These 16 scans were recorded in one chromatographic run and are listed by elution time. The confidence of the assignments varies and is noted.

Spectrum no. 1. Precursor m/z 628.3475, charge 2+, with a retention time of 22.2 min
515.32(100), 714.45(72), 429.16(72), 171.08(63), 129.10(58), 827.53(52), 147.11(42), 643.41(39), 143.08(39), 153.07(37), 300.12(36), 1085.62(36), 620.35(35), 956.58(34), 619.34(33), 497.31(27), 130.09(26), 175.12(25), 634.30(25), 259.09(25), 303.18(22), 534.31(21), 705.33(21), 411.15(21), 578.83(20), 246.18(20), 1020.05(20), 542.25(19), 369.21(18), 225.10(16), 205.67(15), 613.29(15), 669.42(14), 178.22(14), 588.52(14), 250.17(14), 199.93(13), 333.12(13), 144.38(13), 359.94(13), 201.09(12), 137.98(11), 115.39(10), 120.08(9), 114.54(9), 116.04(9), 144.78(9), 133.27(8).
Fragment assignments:
* 147.11 = y1 +K
* 246.18 = y2 +V
* 515.32 = y5 +PAT
* 643.41 = y6 +K
* 714.45 = y7 +A
* 827.53 = y8 +L
* 956.58 = y9 +E
* 1085.62 = y10 +E
* 578.83 = y11^2 +A
* 171.08 = b2 +[+42.0106]-GA
* 300.12 = b3 +E
* 429.16 = b4 +E
* 542.25 = b5 +L
* 129.10 = y1-H2O
* 130.09 = y1-NH3
* 497.31 = y5-H2O
* 534.31 = y10-H2O^2
* 153.07 = b2-H2O
* 411.15 = b4-H2O
* 143.08 = a2
* 619.34 = precursor-H2O^2
* 201.09 = internal-AE
* 259.09 = internal-EE
* 369.21 = internal-PATV
Best hit: [+42.0106]-GAEELAKPATVK
Confidence in the match: probable

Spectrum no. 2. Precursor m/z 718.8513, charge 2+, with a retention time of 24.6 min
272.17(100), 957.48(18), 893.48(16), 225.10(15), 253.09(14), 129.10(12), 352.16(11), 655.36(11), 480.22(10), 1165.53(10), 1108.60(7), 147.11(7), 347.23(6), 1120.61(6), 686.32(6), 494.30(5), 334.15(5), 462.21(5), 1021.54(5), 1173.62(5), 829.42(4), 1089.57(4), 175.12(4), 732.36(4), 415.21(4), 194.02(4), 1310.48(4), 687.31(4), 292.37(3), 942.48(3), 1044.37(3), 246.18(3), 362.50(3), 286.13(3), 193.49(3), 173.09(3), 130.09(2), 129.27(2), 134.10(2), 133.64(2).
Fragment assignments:
* 175.12 = y1 +R
* 272.17 = y2 +P
* 957.48 = y9
* 253.09 = b2 +N[+0.9840]H
* 352.16 = b3 +V
* 480.22 = b4 +Q
* 1165.53 = b11
* 893.48 = y9-CH4SO
* 1021.54 = y10-CH4SO
* 1120.61 = y11-CH4SO
* 334.15 = b3-H2O
* 462.21 = b4-H2O
* 225.10 = a2
Best hit: N[+0.9840]HVQPIGM[+15.9949]GVDPR
Confidence in the match: likely

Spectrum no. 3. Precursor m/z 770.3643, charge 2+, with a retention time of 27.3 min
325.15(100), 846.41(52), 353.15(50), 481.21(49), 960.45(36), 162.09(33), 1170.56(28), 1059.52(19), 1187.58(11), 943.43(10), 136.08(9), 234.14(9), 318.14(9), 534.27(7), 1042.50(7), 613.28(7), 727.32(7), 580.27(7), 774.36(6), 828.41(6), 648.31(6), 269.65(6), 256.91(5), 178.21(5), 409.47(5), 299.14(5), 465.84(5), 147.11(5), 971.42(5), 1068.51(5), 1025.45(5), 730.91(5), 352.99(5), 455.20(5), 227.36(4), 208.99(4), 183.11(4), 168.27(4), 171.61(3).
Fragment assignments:
* 147.11 = y1 +K
* 234.14 = y2 +S
* 534.27 = y4 +HY
* 648.31 = y5 +N
* 846.41 = y7 +PT
* 960.45 = y8 +N
* 1059.52 = y9 +V
* 1187.58 = y10 +Q
* 353.15 = b2 +[+26.0157]-YY
* 481.21 = b3 +Q
* 580.27 = b4 +V
* 828.41 = y7-H2O
* 943.43 = y8-NH3
* 1042.50 = y9-NH3
* 1170.56 = y10-NH3
* 162.09 = a1
* 325.15 = a2
* 613.28 = internal-PTNHY
* 136.08 = immonium Y
Best hit: [+26.0157]-YYQVNPTNHYSK
Confidence in the match: probable

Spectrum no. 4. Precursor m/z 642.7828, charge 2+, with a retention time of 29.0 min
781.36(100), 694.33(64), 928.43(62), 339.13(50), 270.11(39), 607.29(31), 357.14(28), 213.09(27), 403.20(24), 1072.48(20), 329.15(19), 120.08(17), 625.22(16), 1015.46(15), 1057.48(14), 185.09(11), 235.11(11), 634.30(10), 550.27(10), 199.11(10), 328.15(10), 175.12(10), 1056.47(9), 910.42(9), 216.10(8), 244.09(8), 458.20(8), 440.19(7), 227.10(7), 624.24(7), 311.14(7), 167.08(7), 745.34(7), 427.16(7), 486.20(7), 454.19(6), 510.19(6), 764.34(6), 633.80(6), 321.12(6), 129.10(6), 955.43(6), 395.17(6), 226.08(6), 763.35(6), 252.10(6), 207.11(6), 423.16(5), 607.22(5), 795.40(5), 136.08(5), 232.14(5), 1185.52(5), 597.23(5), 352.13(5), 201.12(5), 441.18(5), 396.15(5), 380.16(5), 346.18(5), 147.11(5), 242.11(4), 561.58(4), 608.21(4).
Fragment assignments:
* 175.12 = y1 +R
* 232.14 = y2 +G
* 346.18 = y3 +N
* 403.20 = y4 +G
* 550.27 = y5 +F
* 607.29 = y6 +G
* 694.33 = y7 +S
* 781.36 = y8 +S
* 928.43 = y9 +F
* 1015.46 = y10 +S
* 1072.48 = y11 +G
* 213.09 = b2 +[+26.0157]-EG
* 270.11 = b3 +G
* 357.14 = b4 +S
* 763.35 = y8-H2O
* 764.34 = y8-NH3
* 910.42 = y9-H2O
* 252.10 = b3-H2O
* 339.13 = b4-H2O
* 486.20 = b5-H2O
* 185.09 = a2
* 242.11 = a3
* 329.15 = a4
* 207.11 = internal-SF-CO
* 235.11 = internal-SF
* 120.08 = immonium F
Best hit: [+26.0157]-EGGSFSSGFGNGR
Confidence in the match: probable

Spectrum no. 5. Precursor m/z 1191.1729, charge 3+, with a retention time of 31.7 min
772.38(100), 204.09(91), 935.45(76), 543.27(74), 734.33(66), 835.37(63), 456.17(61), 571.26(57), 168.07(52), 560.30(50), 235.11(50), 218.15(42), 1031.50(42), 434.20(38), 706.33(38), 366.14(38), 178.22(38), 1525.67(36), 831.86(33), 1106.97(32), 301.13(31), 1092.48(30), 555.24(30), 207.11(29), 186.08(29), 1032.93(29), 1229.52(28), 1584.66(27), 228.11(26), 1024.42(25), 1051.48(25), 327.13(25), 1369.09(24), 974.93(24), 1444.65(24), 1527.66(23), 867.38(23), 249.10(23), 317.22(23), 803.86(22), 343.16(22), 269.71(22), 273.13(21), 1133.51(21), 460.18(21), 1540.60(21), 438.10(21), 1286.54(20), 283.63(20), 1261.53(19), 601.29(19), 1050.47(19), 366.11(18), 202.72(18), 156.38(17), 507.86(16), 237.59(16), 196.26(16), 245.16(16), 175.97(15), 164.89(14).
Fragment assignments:
* 218.15 = y2 +AK
* 317.22 = y3 +V
* 560.30 = y5 +NE
* 772.38 = y7 +PD
* 935.45 = y8 +Y
* 1050.47 = y9 +D
* 235.11 = b2 +YA
* 434.20 = b4 +AQ
* 571.26 = b5 +H
* 734.33 = b6 +Y
* 835.37 = b7 +T
* 1031.50 = b9 +PV
* 1525.67 = b13
* 831.86 = b14^2 +H
* 867.38 = b15^2 +A
* 974.93 = b17^2 +TN
* 1133.51 = y10-CH4SO
* 207.11 = a2
* 543.27 = a5
* 706.33 = a6
* 273.13 = internal-HY-CO
* 301.13 = internal-HY
* 327.13 = internal-PDN
* 343.16 = internal-NEV
* 456.17 = internal-PDNE
* 555.24 = internal-PDNEV
* 1051.48 = y9 13C
Best hit: YAAQHYTPVYSEDHATNDFYM[+15.9949]DYPDNEVAK picked at isotope +1
Confidence in the match: likely
Lower-ranked matches: YAAQHYTPVYSEDHATN[+0.9840]DFYM[+15.9949]DYPDNEVAK (unlikely)

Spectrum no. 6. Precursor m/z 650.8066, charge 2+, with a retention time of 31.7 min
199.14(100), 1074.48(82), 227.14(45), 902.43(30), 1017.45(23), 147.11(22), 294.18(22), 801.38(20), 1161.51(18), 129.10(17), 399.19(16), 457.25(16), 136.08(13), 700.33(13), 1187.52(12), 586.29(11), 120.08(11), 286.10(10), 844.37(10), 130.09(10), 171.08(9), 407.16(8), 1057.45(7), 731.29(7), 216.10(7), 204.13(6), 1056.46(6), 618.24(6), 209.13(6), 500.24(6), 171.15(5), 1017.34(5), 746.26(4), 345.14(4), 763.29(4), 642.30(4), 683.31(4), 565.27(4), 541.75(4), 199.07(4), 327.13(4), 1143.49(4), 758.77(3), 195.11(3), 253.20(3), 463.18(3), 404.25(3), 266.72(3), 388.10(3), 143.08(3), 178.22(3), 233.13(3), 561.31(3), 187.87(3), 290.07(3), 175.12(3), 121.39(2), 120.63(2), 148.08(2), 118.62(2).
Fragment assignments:
* 147.11 = y1 +K
* 294.18 = y2 +F
* 457.25 = y3 +Y
* 586.29 = y4 +E
* 700.33 = y5 +N
* 801.38 = y6 +T
* 902.43 = y7 +T
* 1017.45 = y8 +D
* 1074.48 = y9 +G
* 1161.51 = y10 +S
* 227.14 = b2 +[+26.0157]-IS
* 399.19 = b4 +GD
* 500.24 = b5 +T
* 844.37 = b8 +TNE
* 129.10 = y1-H2O
* 130.09 = y1-NH3
* 683.31 = y5-NH3
* 1056.46 = y9-H2O
* 1057.45 = y9-NH3
* 1143.49 = y10-H2O
* 209.13 = b2-H2O
* 199.14 = a2
* 216.10 = internal-TN
* 327.13 = internal-TNE-H2O
* 345.14 = internal-TNE
* 407.16 = internal-NEY
* 120.08 = immonium F
* 136.08 = immonium Y
Best hit: [+26.0157]-ISGDTTNEYFK
Confidence in the match: likely

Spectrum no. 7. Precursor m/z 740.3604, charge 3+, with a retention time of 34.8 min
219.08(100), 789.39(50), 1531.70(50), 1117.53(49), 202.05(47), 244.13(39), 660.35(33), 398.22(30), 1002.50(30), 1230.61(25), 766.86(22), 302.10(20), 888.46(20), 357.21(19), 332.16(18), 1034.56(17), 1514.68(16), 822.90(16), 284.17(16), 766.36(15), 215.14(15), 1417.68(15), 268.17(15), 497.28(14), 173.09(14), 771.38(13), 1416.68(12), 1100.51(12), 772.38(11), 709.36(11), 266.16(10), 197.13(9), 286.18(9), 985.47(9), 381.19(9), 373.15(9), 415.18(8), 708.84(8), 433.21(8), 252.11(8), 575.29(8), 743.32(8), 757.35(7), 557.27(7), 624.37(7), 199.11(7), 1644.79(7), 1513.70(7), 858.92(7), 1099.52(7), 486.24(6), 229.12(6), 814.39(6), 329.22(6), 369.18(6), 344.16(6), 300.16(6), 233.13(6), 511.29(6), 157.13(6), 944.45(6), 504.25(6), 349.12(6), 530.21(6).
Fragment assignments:
* 284.17 = y2 +HK
* 398.22 = y3 +N
* 497.28 = y4 +V
* 660.35 = y5 +Y
* 789.39 = y6 +E
* 888.46 = y7 +V
* 1002.50 = y8 +N
* 1117.53 = y9 +D
* 1230.61 = y10 +L
* 1416.68 = y12 +GE
* 708.84 = y12^2
* 1531.70 = y13 +N[+0.9840]
* 766.36 = y13^2
* 1644.79 = y14 +L
* 822.90 = y14^2
* 944.45 = y17^2 +TAA
* 219.08 = b2 +AM[+15.9949]
* 332.16 = b3 +I
* 433.21 = b4 +T
* 504.25 = b5 +A
* 575.29 = b6 +A
* 266.16 = y2-H2O
* 381.19 = y3-NH3
* 771.38 = y6-H2O
* 985.47 = y8-NH3
* 1099.52 = y9-H2O
* 1100.51 = y9-NH3
* 1513.70 = y13-H2O
* 1514.68 = y13-NH3
* 757.35 = y13-H2O^2
* 814.39 = y14-NH3^2
* 268.17 = b3-CH4SO
* 486.24 = b5-H2O
* 511.29 = b6-CH4SO
* 557.27 = b6-H2O
* 624.37 = b7-CH4SO
* 173.09 = internal-TA
* 197.13 = internal-IT-H2O
* 215.14 = internal-IT
* 229.12 = internal-LN[+0.9840]
* 244.13 = internal-TAA
* 252.11 = internal-NH
* 286.18 = internal-ITA
* 300.16 = internal-ALN[+0.9840]
* 302.10 = internal-N[+0.9840]GE
* 357.21 = internal-ITAA
* 415.18 = internal-LN[+0.9840]GE
* 766.86 = y13^2 13C
* 1417.68 = y12 13C
Best hit: AM[+15.9949]ITAALN[+0.9840]GELDNVEYVNHK
Confidence in the match: confident

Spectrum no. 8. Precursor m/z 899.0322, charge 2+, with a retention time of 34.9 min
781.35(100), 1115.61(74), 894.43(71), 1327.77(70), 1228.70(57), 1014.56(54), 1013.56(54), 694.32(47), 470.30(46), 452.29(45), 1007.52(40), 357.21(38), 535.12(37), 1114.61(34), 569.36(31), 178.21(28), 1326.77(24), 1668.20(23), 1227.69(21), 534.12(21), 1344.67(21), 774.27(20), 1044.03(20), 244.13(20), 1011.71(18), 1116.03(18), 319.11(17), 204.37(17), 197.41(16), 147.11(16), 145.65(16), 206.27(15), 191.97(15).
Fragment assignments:
* 147.11 = y1 +K
* 1013.56 = y10
* 1114.61 = y11 +T
* 1227.69 = y12 +I
* 1326.77 = y13 +V
* 357.21 = b3 +IDK
* 470.30 = b4 +I
* 569.36 = b5 +V
* 452.29 = b4-H2O
* 1014.56 = y10 13C
* 1115.61 = y11 13C
* 1228.70 = y12 13C
* 1327.77 = y13 13C
Best hit: IDKIVITPIAANAESIK picked at isotope +1
Confidence in the match: probable

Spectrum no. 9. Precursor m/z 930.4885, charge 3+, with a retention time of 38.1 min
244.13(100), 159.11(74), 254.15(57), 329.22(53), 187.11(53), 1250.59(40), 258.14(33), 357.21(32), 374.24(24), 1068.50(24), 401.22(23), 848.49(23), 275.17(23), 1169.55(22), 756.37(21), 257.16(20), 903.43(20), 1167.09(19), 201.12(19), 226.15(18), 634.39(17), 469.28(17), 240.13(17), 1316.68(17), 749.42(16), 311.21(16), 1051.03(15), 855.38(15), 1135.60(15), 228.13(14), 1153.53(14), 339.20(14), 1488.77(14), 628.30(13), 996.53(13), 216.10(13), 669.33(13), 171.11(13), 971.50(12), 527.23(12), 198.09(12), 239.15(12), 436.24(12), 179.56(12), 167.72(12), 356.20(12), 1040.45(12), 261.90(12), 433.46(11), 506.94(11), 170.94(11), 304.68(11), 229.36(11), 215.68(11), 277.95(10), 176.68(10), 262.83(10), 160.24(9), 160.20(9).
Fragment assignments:
* 275.17 = y2 +QK
* 374.24 = y3 +V
* 634.39 = y5 +FL
* 749.42 = y6 +D
* 848.49 = y7 +V
* 1167.09 = y20^2
* 187.11 = b2 +SV
* 244.13 = b3 +G
* 357.21 = b4 +I
* 257.16 = y2-H2O
* 258.14 = y2-NH3
* 1051.03 = y18-NH3^2
* 339.20 = b4-H2O
* 159.11 = a2
* 329.22 = a4
Best hit: SVGIVTNQTGIM[+15.9949]EDKTHLVDFLVQK picked at isotope +1
Confidence in the match: probable

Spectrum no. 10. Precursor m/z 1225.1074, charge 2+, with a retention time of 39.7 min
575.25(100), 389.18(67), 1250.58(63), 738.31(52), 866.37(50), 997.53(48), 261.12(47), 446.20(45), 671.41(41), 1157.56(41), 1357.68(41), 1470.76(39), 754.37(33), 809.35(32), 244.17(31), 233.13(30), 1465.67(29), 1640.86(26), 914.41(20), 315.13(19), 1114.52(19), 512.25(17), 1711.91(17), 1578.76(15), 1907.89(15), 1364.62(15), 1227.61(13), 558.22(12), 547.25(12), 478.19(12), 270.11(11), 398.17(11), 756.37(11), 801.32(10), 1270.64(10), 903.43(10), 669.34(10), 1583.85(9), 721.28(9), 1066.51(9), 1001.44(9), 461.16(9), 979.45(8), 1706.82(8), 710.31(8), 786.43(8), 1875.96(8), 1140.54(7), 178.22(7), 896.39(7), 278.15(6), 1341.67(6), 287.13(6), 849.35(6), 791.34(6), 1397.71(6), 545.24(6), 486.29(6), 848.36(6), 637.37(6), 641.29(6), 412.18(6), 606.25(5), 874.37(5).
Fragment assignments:
* 244.17 = y2 +PK
* 486.29 = y4 +EL
* 671.41 = y6 +GK
* 786.43 = y7 +D
* 997.53 = y9 +PN
* 1157.56 = y10 +C[+57.0215]
* 1270.64 = y11 +I
* 1357.68 = y12 +S
* 1470.76 = y13 +I
* 1583.85 = y14 +I
* 1640.86 = y15 +G
* 1711.91 = y16 +A
* 261.12 = b2 +[+26.0157]-YA
* 389.18 = b3 +Q
* 446.20 = b4 +G
* 575.25 = b5 +E
* 738.31 = b6 +Y
* 809.35 = b7 +A
* 866.37 = b8 +G
* 979.45 = b9 +I
* 1140.54 = y10-NH3
* 558.22 = b5-NH3
* 721.28 = b6-NH3
* 791.34 = b7-H2O
* 848.36 = b8-H2O
* 849.35 = b8-NH3
* 233.13 = a2
* 547.25 = a5
* 710.31 = a6
* 315.13 = internal-QGE
* 478.19 = internal-QGEY
* 512.25 = internal-PNDGK
* 641.29 = internal-PNDGKE
Best hit: [+26.0157]-YAQGEYAGIISIC[+57.0215]PNDGKELPK
Confidence in the match: probable

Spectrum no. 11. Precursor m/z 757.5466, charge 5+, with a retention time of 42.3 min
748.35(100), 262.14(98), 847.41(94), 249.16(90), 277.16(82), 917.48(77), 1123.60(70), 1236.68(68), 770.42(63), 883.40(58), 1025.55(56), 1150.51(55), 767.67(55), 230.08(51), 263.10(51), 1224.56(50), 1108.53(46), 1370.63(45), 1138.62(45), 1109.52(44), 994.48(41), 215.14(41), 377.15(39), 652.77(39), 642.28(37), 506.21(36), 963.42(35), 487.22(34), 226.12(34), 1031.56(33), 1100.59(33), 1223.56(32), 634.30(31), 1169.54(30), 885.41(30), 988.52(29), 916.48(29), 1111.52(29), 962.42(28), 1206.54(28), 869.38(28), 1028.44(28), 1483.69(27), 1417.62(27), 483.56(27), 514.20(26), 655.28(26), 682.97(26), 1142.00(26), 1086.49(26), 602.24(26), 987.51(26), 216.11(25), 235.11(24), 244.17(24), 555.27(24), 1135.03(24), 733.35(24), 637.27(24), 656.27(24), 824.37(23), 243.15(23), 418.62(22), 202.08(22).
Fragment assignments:
* 262.14 = y2 +DK
* 506.21 = y4 +ED
* 634.30 = y5 +K
* 748.35 = y6 +N
* 847.41 = y7 +V
* 994.48 = y8 +F
* 1108.53 = y9 +N
* 1223.56 = y10 +D
* 1370.63 = y11 +F
* 1483.69 = y12 +I
* 1135.03 = y19^2
* 230.08 = b2 +ND
* 377.15 = b3 +F
* 514.20 = b4 +H
* 652.77 = b11^2
* 1417.62 = b12 +I
* 642.28 = b17^3
* 1150.51 = b20^2 +FVE
* 1206.54 = y10-NH3
* 733.35 = y12-H2O^2
* 885.41 = b7-H2O
* 1142.00 = b20-NH3^2
* 202.08 = a2
* 487.22 = internal-NKED
* 655.28 = internal-PSHADF
* 1224.56 = y10 13C
Best hit: NDFHNKFNN[+0.9840]GDIPSHADFVEIFDNFVNKEDDK picked at isotope +1
Confidence in the match: likely
Lower-ranked matches: NDFHNKFN[+0.9840]NGDIPSHADFVEIFDNFVNKEDDK picked at isotope +1 (unlikely); NDFHN[+0.9840]KFNNGDIPSHADFVEIFDNFVNKEDDK picked at isotope +1 (unlikely)

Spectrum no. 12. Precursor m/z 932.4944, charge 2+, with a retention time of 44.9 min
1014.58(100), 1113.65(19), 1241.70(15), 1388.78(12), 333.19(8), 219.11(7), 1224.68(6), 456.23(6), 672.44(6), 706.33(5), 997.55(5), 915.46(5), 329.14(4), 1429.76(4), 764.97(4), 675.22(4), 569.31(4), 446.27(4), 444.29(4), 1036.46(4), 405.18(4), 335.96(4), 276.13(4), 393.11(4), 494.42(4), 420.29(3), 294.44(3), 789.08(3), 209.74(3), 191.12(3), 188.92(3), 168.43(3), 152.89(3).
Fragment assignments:
* 333.19 = y3 +GTR
* 446.27 = y4 +I
* 672.44 = y6 +LI
* 1014.58 = y9 +PC[+71.0371]A
* 1113.65 = y10 +V
* 1241.70 = y11 +Q
* 1388.78 = y12 +F
* 219.11 = b2 +FA
* 997.55 = y9-NH3
* 1224.68 = y11-NH3
* 191.12 = a2
* 276.13 = internal-FQ
* 329.14 = internal-AAGE
* 405.18 = internal-EFQ
* 456.23 = internal-PC[+71.0371]AL
* 569.31 = internal-PC[+71.0371]ALI
Best hit: FAAGEFQVPC[+71.0371]ALIIGTR
Confidence in the match: likely

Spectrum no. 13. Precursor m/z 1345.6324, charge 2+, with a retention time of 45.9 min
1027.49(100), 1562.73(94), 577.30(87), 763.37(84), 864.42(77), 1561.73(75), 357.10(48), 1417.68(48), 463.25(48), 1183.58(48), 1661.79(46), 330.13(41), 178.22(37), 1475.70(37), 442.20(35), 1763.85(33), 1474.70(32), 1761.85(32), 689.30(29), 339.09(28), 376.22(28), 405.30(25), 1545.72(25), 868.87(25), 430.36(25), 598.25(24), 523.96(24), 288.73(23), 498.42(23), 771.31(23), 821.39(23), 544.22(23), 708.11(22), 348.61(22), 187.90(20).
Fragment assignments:
* 376.22 = y3 +TQK
* 463.25 = y4 +S
* 577.30 = y5 +N
* 763.37 = y6 +W
* 864.42 = y7 +T
* 1027.49 = y8 +Y
* 1183.58 = y10 +GV
* 1417.68 = y12 +AY
* 1474.70 = y13 +G
* 1561.73 = y14 +S
* 1761.85 = y16 +TV
* 357.10 = b4-NH3
* 598.25 = b6-H2O
* 330.13 = internal-EEA
* 1475.70 = y13 13C
* 1562.73 = y14 13C
Best hit: SNN[+0.9840]GIEEALTVSGAYGVYTWNSTQK
Confidence in the match: possible
Lower-ranked matches: SN[+0.9840]NGIEEALTVSGAYGVYTWNSTQK (possible)

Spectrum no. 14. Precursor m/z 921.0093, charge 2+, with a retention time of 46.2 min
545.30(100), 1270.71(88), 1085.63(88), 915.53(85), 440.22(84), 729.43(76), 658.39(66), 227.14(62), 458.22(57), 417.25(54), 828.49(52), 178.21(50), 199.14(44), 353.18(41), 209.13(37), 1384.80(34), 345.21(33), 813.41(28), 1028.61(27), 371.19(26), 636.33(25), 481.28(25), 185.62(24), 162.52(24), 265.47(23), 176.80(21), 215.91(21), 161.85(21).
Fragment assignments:
* 417.25 = y4
* 545.30 = y6 +GA
* 658.39 = y7 +L
* 729.43 = y8 +A
* 828.49 = y9 +V
* 915.53 = y10 +S
* 1028.61 = y11 +L
* 1085.63 = y12 +G
* 1270.71 = y14 +GQ
* 227.14 = b2 +[+42.0106]-IA
* 371.19 = b4 +SG
* 458.22 = b5 +S
* 813.41 = b9
* 209.13 = b2-H2O
* 353.18 = b4-H2O
* 440.22 = b5-H2O
* 199.14 = a2
Best hit: [+42.0106]-IASGSLGQGLSVALGAAQAK
Confidence in the match: probable

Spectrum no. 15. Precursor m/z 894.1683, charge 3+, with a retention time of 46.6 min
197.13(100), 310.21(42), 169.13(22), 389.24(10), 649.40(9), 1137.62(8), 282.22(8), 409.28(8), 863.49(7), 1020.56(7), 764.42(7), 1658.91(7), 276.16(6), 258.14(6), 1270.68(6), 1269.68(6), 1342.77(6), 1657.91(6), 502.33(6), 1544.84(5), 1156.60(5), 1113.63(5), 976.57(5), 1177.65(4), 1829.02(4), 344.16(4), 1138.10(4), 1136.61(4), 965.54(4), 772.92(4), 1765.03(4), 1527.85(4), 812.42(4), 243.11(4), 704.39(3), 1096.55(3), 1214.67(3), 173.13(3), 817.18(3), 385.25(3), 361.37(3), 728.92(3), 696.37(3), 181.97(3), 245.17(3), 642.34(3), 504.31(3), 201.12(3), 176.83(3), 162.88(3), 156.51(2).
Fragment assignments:
* 276.16 = y2 +EK
* 389.24 = y3 +L
* 502.33 = y4 +L
* 649.40 = y5 +F
* 764.42 = y6 +D
* 863.49 = y7 +V
* 976.57 = y8 +L
* 1113.63 = y9 +H
* 1214.67 = y10 +T
* 1342.77 = y11 +K
* 1544.84 = y13 +SD
* 772.92 = y13^2
* 1657.91 = y14 +L
* 1136.61 = y20^2
* 197.13 = b2 +[+26.0157]-IG
* 310.21 = b3 +I
* 409.28 = b4 +V
* 258.14 = y2-H2O
* 1020.56 = y18-NH3^2
* 1177.65 = y21-NH3^2
* 1137.62 = b21-H2O^2
* 169.13 = a2
* 282.22 = a3
* 173.13 = internal-VT-CO
* 201.12 = internal-VT
* 243.11 = internal-NQ
* 344.16 = internal-TNQ
* 385.25 = internal-TGIL
* 1658.91 = y14 13C
Best hit: [+26.0157]-IGIVTNQTGILSDKTHLVDFLLEK
Confidence in the match: probable

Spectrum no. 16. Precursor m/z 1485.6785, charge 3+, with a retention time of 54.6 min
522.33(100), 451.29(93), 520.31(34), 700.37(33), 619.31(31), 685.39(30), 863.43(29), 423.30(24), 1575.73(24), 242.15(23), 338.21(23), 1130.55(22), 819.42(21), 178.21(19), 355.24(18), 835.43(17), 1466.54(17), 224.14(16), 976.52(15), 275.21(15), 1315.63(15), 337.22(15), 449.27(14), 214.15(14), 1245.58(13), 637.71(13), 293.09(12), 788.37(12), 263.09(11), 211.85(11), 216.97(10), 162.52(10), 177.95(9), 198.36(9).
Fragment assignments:
* 275.21 = y2 +KK
* 619.31 = y5 +NDD
* 819.42 = y7 +SI
* 1315.63 = y11
* 1575.73 = y13 +PY
* 788.37 = y13^2
* 242.15 = b2 +QI
* 355.24 = b3 +L
* 224.14 = b2-H2O
* 337.22 = b3-H2O
* 338.21 = b3-NH3
* 451.29 = b4-NH3
* 522.33 = b5-NH3
* 685.39 = b6-NH3
* 214.15 = a2
Best hit: QILIAYITGATN[+0.9840]GWDHNYDALTMDSNPYADFYSINDDKK
Confidence in the match: unlikely
Lower-ranked matches: QILIAYITGATNGWDHNYDALTMDSN[+0.9840]PYADFYSINDDKK (unlikely); QILIAYITGATNGWDHN[+0.9840]YDALTMDSNPYADFYSINDDKK (unlikely)

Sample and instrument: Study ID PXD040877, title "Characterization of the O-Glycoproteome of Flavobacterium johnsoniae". Sample origin: Flavobacterium johnsoniae UW101. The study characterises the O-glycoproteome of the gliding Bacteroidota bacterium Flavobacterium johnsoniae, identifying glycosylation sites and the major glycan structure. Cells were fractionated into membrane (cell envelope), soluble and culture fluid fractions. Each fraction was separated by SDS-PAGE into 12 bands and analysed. The sample: strain: UW101; extract: SDS-PAGE gel bands, trypsin digest. enzyme=trypsin. Which instrument? Orbitrap Fusion Lumos.